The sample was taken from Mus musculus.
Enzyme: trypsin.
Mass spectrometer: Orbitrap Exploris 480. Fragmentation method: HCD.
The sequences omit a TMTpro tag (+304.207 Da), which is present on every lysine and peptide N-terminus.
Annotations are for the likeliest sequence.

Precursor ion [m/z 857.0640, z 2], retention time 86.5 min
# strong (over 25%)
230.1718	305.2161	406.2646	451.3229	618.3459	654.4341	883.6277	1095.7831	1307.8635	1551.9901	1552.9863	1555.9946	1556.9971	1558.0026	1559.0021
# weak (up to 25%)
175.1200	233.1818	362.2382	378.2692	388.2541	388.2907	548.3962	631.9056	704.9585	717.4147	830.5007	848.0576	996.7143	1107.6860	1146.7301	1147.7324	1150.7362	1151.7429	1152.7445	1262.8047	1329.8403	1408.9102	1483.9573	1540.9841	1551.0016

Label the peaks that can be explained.
y1 +K at 451.32; y2 +K at 883.63; y3 +L at 996.71; y4 +V at 1095.78; y4 2+ at 548.40; y6 +PD at 1307.86; y6 2+ at 654.43; b1 +T at 406.26; b3 +PD at 618.35; b4 +V at 717.41; b5 +L at 830.50; b6 +K at 1262.80; b6 2+ at 631.91; a1 at 378.27; prec-H2O 2+ at 848.06; tag ion at 305.22

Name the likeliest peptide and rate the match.
TPDVLKK (98%)

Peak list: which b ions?
b1, b3, b4, b5 and b6.

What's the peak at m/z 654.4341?
m/z 654.4341 represents y6 2+, namely the last 6 residues (PDVLKK), charge 2+.